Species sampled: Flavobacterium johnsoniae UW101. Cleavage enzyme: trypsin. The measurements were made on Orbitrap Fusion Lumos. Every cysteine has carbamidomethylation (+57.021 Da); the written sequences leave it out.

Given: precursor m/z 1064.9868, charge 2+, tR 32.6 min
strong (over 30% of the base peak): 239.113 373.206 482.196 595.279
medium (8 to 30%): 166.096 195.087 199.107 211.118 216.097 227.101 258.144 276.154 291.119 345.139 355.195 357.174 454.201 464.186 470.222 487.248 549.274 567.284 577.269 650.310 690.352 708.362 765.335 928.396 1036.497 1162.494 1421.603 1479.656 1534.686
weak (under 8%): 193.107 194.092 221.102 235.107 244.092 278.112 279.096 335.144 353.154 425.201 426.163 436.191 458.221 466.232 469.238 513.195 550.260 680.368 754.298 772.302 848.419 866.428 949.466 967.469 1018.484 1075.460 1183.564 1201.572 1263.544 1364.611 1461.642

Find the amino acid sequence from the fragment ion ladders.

The 2+ precursor ion, m/z 1064.9868, has neutral mass 2127.959 Da.

y series (read from the C-terminus; start 19.018, water plus a proton):
y2 276.154: +257.136 = a gap that may be A + W, or E + K, or R + T (this step gives no order)
y3 373.206: +97.052 = P
y4 487.248: +114.042 = N
y5 650.310: +163.062 = Y
y6 765.335: +115.025 = D
y7 928.396: +163.061 = Y
y8 1075.460: +147.064 = F
y9 1162.494: +87.034 = S
y10 1263.544: +101.050 = T
y12 1421.603: +158.059 = a gap that may be A + S, or G + T (this step gives no order)
y13 1534.686: +113.083 = L/I
MH+ - last y ion: 594.28 = a gap, not read here

With a proton (1.007) as the starting point, the b ladder from the N-terminus reads:
b2 239.113: +238.106 = a gap that may be H + T (this step gives no order)
b3 353.154: +114.041 = N
b4 482.196: +129.042 = E
b5 595.279: +113.083 = L/I
b6 708.362: +113.083 = L/I
b8 866.428: +158.066 = a gap that may be A + S, or G + T (this step gives no order)
b9 967.469: +101.041 = T
b11 1201.572: +234.103 = a gap that may be A + Y, or F + S, or H + P (this step gives no order)
b13 1479.656: +278.084 = a gap that may be D + Y, or M + M(+15.99) (this step gives no order)

Putting the steps together: (238.106 Da)NELL(158.066 Da)TSFYDYNP(257.136 Da). This is not a full sequence. Each L may be isoleucine.

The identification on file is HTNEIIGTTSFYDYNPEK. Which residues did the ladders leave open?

HT accounts for the 238.106 gap (calc. 238.107).
GT accounts for the 158.066 gap (calc. 158.069).
EK accounts for the 257.136 gap (calc. 257.138).
Its calculated mass is 2127.975 Da, and the precursor gives 2127.959.

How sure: secure, 99%
Identified fragments:
276.15	y2
373.21	y3
487.25	y4
650.31	y5
765.34	y6
928.40	y7
1075.46	y8
1162.49	y9
1263.54	y10
1421.60	y12
1534.69	y13
239.11	b2
353.15	b3
482.20	b4
595.28	b5
708.36	b6
866.43	b8
967.47	b9
1201.57	b11
1479.66	b13
258.14	y2-H2O
355.20	y3-H2O
469.24	y4-H2O
470.22	y4-NH3
221.10	b2-H2O
335.14	b3-H2O
464.19	b4-H2O
577.27	b5-H2O
690.35	b6-H2O
848.42	b8-H2O
949.47	b9-H2O
1036.50	b10-H2O
1183.56	b11-H2O
1461.64	b13-H2O
211.12	a2
454.20	a4
567.28	a5
680.37	a6
199.11	int PE-CO
216.10	int TN
227.10	int PE
235.11	int SF
244.09	int NE
278.11	int YN
279.10	int YD
345.14	int TNE
357.17	int NEI
426.16	int FYD
458.22	int TNEI
513.20	int SFYD